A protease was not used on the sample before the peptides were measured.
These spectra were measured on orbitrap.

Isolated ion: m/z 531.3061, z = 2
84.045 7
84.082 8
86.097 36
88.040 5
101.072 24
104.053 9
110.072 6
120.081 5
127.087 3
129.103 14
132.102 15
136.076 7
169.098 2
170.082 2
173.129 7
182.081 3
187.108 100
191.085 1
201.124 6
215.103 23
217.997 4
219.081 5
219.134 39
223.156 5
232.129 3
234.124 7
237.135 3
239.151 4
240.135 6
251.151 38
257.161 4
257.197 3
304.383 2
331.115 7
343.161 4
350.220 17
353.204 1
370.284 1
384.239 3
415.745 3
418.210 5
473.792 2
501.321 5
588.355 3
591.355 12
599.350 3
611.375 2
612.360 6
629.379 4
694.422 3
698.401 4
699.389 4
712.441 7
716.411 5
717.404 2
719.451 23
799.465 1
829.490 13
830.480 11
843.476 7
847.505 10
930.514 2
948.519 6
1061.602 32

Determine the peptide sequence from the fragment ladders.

Precursor: m/z 531.3061; charge: 2+; neutral mass: 1060.598 Da.

y series, C-terminal residue first, counted from water plus a proton (19.018):
y1 132.102: +113.084 = L/I
y2 219.134: +87.032 = S
y 591.355: +372.221 = an open gap
y 719.451: +128.096 = K
y 847.505: +128.054 = Q
Last y -> MH+ (whole peptide): 214.10 = a gap that may be D + V (this step gives no order)

The b-ion series, read from the N-terminus, with a start of 1.007 (one proton):
b2 215.103: +214.096 = a gap that may be D + V (this step gives no order)
b3 343.161: +128.058 = Q
b5 599.350: +256.189 = maybe K + K
b6 712.441: +113.091 = L/I
b7 843.476: +131.035 = M
b8 930.514: +87.038 = S
From: last b ion; to: whole peptide (MH+ - H2O); difference: 113.08 = L/I

The complement of y 591.355 lies 128.09 from b 599.350: K

These singly charged ions give only part of the sequence: [214.096]QKKLMSL. Each L may be isoleucine.

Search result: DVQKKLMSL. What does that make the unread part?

Gap 214.096 -> DV (214.095)
Its calculated mass is 1060.595 Da, and the precursor gives 1060.598.

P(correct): 0.99
Peak annotations: 132.102 (y1+ +L), 219.134 (y2+ +S), 591.355 (y5+ +KLM), 719.451 (y6+ +K), 847.505 (y7+ +Q), 473.792 (y8++ +V), 215.103 (b2+ +DV), 343.161 (b3+ +Q), 599.350 (b5+ +KK), 712.441 (b6+ +L), 843.476 (b7+ +M), 930.514 (b8+ +S), 201.124 (y2-H2O+), 829.490 (y7-H2O+), 830.480 (y7-NH3+), 415.745 (y7-NH3++), 694.422 (b6-H2O+), 88.040 (a1+), 187.108 (a2+), 1061.602 (prec+), 191.085 (internal-MS-CO), 219.081 (internal-MS), 257.161 (internal-QK), 257.197 (internal-KK), 370.284 (internal-KKL), 501.321 (internal-KKLM), 84.045 (immonium Q-NH3), 84.082 (immonium K-NH3), 86.097 (immonium L/I), 101.072 (immonium Q), 104.053 (immonium M)